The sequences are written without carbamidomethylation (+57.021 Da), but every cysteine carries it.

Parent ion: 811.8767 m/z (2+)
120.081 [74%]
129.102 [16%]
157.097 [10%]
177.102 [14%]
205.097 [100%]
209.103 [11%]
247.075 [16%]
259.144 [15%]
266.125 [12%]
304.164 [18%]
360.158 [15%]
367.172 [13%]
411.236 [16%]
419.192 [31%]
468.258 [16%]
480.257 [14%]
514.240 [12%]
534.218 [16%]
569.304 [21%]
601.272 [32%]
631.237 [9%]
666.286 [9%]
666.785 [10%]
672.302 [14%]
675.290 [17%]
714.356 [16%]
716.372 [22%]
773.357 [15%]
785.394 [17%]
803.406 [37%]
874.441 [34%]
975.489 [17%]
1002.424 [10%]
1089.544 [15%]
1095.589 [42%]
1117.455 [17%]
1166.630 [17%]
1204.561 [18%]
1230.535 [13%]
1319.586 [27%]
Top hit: FGVDDNTASFTGHALA
Match confidence: 0.99
Mods: none; Formula: C71H103N19O25; Cleavages seen: 12 of 15; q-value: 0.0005; From protein: Rab GDP dissociation inhibitor (PLOB_00019207, A0ABN8RGQ6); Protein's organism: Porites lobata; Precursor neutral mass: 1621.739 Da; Cleavage: one end was not made by the enzyme; Order not shown by the fragments: F1-G2, A14-A16
Fragment annotation:
411.236: y4
468.258: y5
569.304: y6
716.372: y7
803.406: y8
874.441: y9
975.489: y10
1204.561: y12
1319.586: y13
205.097: b2
304.164: b3
419.192: b4
534.218: b5
675.290: b13++
785.394: y8-H2O
631.237: b6-NH3
666.286: b13-H2O++
177.102: a2
129.102: GV-CO internal
157.097: GV internal
209.103: HA internal
266.125: GHA internal
367.172: TGHA internal
120.081: F immonium
666.785: b13-H2O++ M+1

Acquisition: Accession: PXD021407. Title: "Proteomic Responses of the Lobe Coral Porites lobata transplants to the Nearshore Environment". Biological source: Porites lobata. Coral host S9 fraction in 6 M urea, centrifuged to remove zooxanthellae; reduced, alkylated, trypsin-digested; nanoLC C18 (5-35% acetonitrile, 90 min) on Q Exactive, top-20 DDA, triplicate injections, QC every 5th injection. Experimental condition: material: coral fragment; extract: host S9 post-mitochondrial protein fraction, tryptic digest. Proteolysis: trypsin. How were the spectra acquired? On Q Exactive, using HCD.